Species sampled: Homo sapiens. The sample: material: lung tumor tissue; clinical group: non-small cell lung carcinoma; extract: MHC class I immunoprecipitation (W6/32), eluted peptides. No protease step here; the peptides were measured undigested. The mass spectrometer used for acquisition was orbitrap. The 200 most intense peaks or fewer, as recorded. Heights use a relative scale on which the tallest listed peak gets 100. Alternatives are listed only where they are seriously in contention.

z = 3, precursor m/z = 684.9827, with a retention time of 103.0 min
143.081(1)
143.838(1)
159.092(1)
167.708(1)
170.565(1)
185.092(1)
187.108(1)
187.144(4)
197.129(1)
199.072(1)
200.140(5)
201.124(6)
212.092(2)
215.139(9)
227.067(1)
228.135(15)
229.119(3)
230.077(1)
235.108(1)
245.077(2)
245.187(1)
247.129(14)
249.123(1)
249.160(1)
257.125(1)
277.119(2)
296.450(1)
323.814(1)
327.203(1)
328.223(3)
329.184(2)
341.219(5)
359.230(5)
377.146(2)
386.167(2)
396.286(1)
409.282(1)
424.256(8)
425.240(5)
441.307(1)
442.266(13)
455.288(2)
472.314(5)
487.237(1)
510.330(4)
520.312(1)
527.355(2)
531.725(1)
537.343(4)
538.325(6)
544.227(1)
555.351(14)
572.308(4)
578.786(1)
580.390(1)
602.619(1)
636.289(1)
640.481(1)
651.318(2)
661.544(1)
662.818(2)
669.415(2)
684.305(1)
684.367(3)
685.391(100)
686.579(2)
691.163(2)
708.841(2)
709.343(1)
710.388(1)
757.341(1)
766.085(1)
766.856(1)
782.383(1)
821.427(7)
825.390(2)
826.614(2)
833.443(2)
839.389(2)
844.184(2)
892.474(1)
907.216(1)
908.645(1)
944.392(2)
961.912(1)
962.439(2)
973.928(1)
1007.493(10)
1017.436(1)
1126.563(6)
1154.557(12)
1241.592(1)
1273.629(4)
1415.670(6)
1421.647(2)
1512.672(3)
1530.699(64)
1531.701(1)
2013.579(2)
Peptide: AANEKAVHADFFNDFEDL - 0.99
Elemental formula: C92H129N23O31; Calculated mass: 2051.9225 Da; Bonds covered: 11 of 17; From protein: COP9 signalosome complex subunit 9 (COPS9, Q8WXC6); Taxon: Homo sapiens; Precursor neutral mass: 2051.926 Da; Residues whose order the peaks leave open: K5-H8, A9-D10, D17-L18
Labelled peaks:
m/z 143.081: b(2)
m/z 229.119: y(2)-H2O
m/z 247.129: y(2)
m/z 249.123: b(5)-NH3++
m/z 257.125: b(3)
m/z 329.184: int(EKA)
m/z 377.146: int(FND)
m/z 386.167: b(4)
m/z 651.318: b(12)++
m/z 757.341: b(14)-NH3++
m/z 821.427: b(8)
m/z 825.390: y(14)-H2O++
m/z 839.389: b(15)++
m/z 1007.493: b(10)
m/z 1126.563: a(11)
m/z 1154.557: b(11)
m/z 1415.670: b(13)
m/z 1530.699: b(14)
m/z 1531.701: b(14) isotope